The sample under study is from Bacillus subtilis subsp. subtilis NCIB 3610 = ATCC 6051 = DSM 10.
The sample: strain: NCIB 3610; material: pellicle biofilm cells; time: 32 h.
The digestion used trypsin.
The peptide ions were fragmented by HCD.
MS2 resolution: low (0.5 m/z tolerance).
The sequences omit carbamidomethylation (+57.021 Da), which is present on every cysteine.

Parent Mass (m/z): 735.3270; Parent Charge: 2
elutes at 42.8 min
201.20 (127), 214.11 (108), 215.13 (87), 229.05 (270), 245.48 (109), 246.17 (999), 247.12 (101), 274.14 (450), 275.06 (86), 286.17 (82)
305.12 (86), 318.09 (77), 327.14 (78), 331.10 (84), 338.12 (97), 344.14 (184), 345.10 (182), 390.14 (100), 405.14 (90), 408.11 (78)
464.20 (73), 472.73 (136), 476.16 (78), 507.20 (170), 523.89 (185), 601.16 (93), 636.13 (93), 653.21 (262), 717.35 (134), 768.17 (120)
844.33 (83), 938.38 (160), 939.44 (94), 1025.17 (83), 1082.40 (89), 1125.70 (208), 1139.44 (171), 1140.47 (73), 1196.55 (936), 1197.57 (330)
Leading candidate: SWGGGSGLDEWYR (0.99)
Modifications: none
Elemental formula: C66H88N18O21
Precursor error: +1.6 ppm
Intensity explained: 60%
Taxon: Bacillus subtilis
Neutral mass: 1468.639 Da
Cleavage: one end was not made by the enzyme
What each peak is: 338.12 -> y2, 653.21 -> y4, 768.17 -> y5, 938.38 -> y7, 1025.17 -> y8, 1082.40 -> y9, 1139.44 -> y10, 1196.55 -> y11, 274.14 -> b2, 331.10 -> b3, 507.20 -> y3-17, 636.13 -> y4-17, 246.17 -> a2, 939.44 -> y7+i, 1140.47 -> y10+i, 1197.57 -> y11+i